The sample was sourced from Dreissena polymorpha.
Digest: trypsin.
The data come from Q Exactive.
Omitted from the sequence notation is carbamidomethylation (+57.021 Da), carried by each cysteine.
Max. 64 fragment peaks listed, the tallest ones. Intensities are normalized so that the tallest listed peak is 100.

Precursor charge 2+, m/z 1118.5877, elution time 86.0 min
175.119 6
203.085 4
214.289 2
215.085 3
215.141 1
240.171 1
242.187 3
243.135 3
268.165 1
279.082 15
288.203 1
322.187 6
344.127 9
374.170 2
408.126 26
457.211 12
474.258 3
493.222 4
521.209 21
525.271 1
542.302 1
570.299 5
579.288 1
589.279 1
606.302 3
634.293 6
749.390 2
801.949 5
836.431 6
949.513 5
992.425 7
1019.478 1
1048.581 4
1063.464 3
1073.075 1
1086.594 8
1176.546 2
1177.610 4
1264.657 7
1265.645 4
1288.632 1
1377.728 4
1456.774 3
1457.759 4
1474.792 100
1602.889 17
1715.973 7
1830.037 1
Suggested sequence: M(ox)MELLKPLSEVISGIQEFR
P(correct): 60%
Competing matches: MM(ox)ELLKPLSEVISGIQEFR (prob. 35%)
From protein: CAP N-terminal domain-containing protein (DPMN_070863, A0A9D3Z251)
Peak assignments (first sequence): 175.119 (y1) | 215.085 (b2-CH4SO) | 215.141 (int EL-CO) | 242.187 (int LK) | 243.135 (int EL) | 279.082 (b2) | 322.187 (y2) | 344.127 (b3-CH4SO) | 408.126 (b3) | 457.211 (b4-CH4SO) | 521.209 (b4) | 570.299 (b5-CH4SO) | 579.288 (y4) | 606.302 (a5) | 634.293 (b5) | 749.390 (y6) | 801.949 (y14++) | 836.431 (y7) | 949.513 (y8) | 1048.581 (y9) | 1086.594 (precursor-CH4SO++) | 1177.610 (y10) | 1264.657 (y11) | 1377.728 (y12) | 1456.774 (y13-H2O) | 1457.759 (y13-NH3) | 1474.792 (y13) | 1602.889 (y14) | 1715.973 (y15)